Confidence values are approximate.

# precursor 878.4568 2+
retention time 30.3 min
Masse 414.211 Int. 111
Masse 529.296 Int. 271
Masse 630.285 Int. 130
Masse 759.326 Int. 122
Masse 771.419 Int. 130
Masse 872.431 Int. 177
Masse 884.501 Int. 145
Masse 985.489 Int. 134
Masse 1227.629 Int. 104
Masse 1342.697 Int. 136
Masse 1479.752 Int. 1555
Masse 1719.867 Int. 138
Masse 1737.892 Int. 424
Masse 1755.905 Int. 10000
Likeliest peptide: YIHSEELLEIPEGVK
P(correct): 0.99
Mods: none
Precursor error: -5.7 ppm
Intensity explained: 95%
Source protein: Large ribosomal subunit protein uL6 alpha-beta domain-containing protein (PDIGIT_LOCUS110, A0A9W4XJ65)
Protein's organism: Periconia digitata
Residues the ladder does not order: Y1-I2, S4-E5, E9-I10, P11-K15
Peak annotations: {"y5": 529.296, "y7": 771.419, "y8": 884.501, "y12": 1342.697, "y13": 1479.752, "b3": 414.211, "b5": 630.285, "b6": 759.326, "b8": 985.489, "b10": 1227.629, "parent": 1755.905}

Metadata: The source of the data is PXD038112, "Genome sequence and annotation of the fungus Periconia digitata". The sample analysed here came from Periconia digitata. Sample conditions: strain: Y3 (CNCM I-4278); material: mycelium. The proteins had been digested by trypsin. For these measurements the instrument was timsTOF Pro.